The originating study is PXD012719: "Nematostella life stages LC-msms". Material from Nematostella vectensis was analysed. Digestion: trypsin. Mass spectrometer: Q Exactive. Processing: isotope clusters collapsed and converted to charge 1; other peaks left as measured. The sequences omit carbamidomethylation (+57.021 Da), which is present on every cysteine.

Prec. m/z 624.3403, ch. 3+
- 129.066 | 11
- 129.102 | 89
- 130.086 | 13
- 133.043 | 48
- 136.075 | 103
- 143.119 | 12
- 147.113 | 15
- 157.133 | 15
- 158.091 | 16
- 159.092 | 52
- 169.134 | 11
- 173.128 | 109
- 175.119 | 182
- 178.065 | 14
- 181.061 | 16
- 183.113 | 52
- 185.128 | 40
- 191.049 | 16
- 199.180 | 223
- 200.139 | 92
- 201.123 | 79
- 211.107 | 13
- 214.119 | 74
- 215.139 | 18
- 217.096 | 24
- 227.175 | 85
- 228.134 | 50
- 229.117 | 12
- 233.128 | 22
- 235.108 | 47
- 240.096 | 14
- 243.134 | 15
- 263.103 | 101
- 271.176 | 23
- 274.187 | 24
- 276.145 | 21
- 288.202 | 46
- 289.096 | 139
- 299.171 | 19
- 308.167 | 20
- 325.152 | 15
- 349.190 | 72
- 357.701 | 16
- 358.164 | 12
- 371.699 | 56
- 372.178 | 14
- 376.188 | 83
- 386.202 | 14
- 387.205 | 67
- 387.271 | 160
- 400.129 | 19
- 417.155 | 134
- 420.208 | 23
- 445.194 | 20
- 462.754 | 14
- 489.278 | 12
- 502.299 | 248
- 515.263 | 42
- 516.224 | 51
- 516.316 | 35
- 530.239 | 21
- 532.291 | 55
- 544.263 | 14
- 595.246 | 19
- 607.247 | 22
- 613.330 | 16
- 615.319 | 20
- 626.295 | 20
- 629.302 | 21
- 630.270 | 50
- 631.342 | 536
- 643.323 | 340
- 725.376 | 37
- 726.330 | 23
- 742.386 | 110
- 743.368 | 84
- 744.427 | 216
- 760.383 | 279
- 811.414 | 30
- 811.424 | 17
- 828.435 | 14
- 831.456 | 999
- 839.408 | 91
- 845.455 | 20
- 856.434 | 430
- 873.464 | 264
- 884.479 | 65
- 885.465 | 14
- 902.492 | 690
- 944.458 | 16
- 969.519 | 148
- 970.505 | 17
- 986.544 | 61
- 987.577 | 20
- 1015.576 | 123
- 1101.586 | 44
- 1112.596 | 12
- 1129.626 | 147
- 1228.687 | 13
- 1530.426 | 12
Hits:
* LICQQVNIASLEDVIR - 0.99
PTMs: only the fixed ones
Elemental formula: C80H139N23O26S
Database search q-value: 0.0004
Protein match: Eukaryotic translation initiation factor 3 subunit A (v1g190699, A7SK48)
Position in protein: 77-92
Measured neutral mass: 1869.999 Da
Residues whose order the peaks leave open: none
Assignments: imm C(cam) at 133.043, IA-28 internal at 157.133, y1-17 at 158.091, SL-28 internal at 173.128, y1 at 175.119, SL-18 internal at 183.113, IA internal at 185.128, a2 at 199.180, QV-28 internal at 200.139, SL internal at 201.123, VN internal at 214.119, LE-28 internal at 215.139, b2 at 227.175, QV internal at 228.134, LE internal at 243.134, y2-17 at 271.176, y2 at 288.202, CQ internal at 289.096, NIA internal at 299.171, NIAS internal at 386.202, b3 at 387.205, y3 at 387.271, CQQ internal at 417.155, SLED internal at 445.194, y4 at 502.299, b4 at 515.263, CQQV internal at 516.224, ICQQ internal at 530.239, y5-18 at 613.330, b5-17 at 626.295, y5 at 631.342, b5 at 643.323, b6 at 742.386, y6 at 744.427, a7 at 828.435, y7 at 831.456, b7-17 at 839.408, b7 at 856.434, y8-18 at 884.479, y8-17 at 885.465, y8 at 902.492, b8 at 969.519, y9 at 1015.576, y10-17 at 1112.596, y10 at 1129.626, y11 at 1228.687